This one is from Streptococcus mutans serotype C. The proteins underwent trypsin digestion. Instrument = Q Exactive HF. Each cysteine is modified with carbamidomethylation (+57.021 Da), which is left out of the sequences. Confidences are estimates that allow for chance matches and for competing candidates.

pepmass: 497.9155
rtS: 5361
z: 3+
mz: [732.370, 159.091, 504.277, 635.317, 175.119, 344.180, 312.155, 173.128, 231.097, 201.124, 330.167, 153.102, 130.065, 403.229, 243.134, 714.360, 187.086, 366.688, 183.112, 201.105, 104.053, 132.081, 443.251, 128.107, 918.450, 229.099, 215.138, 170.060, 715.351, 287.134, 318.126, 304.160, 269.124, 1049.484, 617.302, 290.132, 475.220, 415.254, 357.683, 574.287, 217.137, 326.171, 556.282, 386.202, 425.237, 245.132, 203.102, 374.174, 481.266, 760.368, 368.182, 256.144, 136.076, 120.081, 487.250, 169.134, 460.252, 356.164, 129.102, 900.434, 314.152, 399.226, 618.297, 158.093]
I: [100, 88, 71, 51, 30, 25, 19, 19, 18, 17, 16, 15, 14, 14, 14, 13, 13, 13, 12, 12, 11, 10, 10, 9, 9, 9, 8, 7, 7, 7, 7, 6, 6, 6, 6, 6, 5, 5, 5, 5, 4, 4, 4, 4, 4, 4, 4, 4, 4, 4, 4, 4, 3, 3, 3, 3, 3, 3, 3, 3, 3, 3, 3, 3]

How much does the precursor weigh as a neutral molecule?
1490.725 Da, the result of (m/z minus 1.00728) times 3.

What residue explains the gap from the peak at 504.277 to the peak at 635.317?
Here the gap is 131.040, a match for methionine (M) with its residue mass of 131.040.

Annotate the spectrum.
y1 +R at 175.119, y2 +E at 304.160, y3 +V at 403.229, y4 +T at 504.277, y5 +M at 635.317, y6 +P at 732.370, y6^2+ at 366.688, y7 +W at 918.450, y8 +M at 1049.484, b2 +VT at 201.124, b3 +E at 330.167, b4 +L at 443.251, b5 +M at 574.287, b6 +W at 760.368, y1-NH3 at 158.093, y2-NH3 at 287.134, y3-NH3 at 386.202, y4-NH3 at 487.250, y5-H2O at 617.302, y5-NH3 at 618.297, y6-H2O at 714.360, y6-H2O^2+ at 357.683, y7-H2O at 900.434, b2-H2O at 183.112, b3-H2O at 312.155, b4-H2O at 425.237, b5-H2O at 556.282, a2 at 173.128, a4 at 415.254, int(PM-CO) at 201.105, int(TE-CO) at 203.102, int(EL-CO) at 215.138, int(LM-CO) at 217.137, int(PM) at 229.099, int(TE) at 231.097, int(EL) at 243.134, int(LM) at 245.132, int(MW-CO) at 290.132, int(MW) at 318.126, int(TEL-H2O) at 326.171, int(TEL) at 344.180, int(ELM-H2O) at 356.164, int(ELM) at 374.174, int(TELM) at 475.220, immonium M at 104.053, immonium W at 159.091

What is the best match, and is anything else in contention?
{"VTELMWPMTVER": 0.99}

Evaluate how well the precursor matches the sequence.
Calculated m/z 497.9160 implies an error of -1.0 ppm.

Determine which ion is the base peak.
That's y6 at m/z 732.370, in other words the last 6 residues (PMTVER), charge 1+.